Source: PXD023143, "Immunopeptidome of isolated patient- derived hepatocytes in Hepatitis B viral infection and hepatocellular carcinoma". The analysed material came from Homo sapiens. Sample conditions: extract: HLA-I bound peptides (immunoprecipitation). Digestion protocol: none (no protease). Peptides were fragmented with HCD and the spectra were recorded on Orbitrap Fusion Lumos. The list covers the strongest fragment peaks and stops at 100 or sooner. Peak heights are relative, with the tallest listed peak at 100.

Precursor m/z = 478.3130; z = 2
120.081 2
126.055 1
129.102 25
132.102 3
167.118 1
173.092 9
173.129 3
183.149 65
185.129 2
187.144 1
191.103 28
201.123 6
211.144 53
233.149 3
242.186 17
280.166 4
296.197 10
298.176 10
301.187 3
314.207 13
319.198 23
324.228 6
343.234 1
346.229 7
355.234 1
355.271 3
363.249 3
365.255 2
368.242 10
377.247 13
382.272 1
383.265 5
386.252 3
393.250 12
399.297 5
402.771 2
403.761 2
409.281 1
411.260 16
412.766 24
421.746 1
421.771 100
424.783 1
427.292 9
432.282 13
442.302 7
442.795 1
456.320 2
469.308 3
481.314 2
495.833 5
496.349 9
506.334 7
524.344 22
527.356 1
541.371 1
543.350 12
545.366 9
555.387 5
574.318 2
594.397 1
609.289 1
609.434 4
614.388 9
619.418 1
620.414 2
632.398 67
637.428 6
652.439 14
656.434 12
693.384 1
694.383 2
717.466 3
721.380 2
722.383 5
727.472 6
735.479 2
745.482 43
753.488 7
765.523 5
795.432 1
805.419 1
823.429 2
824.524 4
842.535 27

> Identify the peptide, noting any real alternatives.
LPLSLLKTA [99%]

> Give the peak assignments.
* 191.103 = y(2)+
* 319.198 = y(3)+
* 432.282 = y(4)+
* 545.366 = y(5)+
* 632.398 = y(6)+
* 745.482 = y(7)+
* 842.535 = y(8)+
* 421.771 = y(8)++
* 211.144 = b(2)+
* 324.228 = b(3)+
* 411.260 = b(4)+
* 524.344 = b(5)+
* 637.428 = b(6)+
* 765.523 = b(7)+
* 383.265 = b(7)++
* 173.092 = y(2)-H2O+
* 301.187 = y(3)-H2O+
* 527.356 = y(5)-H2O+
* 614.388 = y(6)-H2O+
* 727.472 = y(7)-H2O+
* 824.524 = y(8)-H2O+
* 412.766 = y(8)-H2O++
* 393.250 = b(4)-H2O+
* 506.334 = b(5)-H2O+
* 619.418 = b(6)-H2O+
* 424.783 = b(8)-H2O++
* 183.149 = a(2)+
* 496.349 = a(5)+
* 609.434 = a(6)+
* 469.308 = prec-H2O++
* 173.129 = int. LS-CO
* 201.123 = int. LS
* 242.186 = int. LK
* 280.166 = int. PLS-H2O
* 296.197 = int. LSL-H2O
* 298.176 = int. PLS
* 314.207 = int. LSL
* 343.234 = int. LKT
* 355.271 = int. LLK
* 427.292 = int. LSLL
* 442.302 = int. SLLK
* 456.320 = int. LLKT
* 652.439 = int. PLSLLK

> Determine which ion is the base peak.
m/z 421.771 is identified as y(8)++, representing the last 8 residues (PLSLLKTA), charge 2+.

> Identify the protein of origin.
U6 snRNA-associated Sm-like protein LSm4 (LSM4, Q9Y4Z0), residues 2 to 10.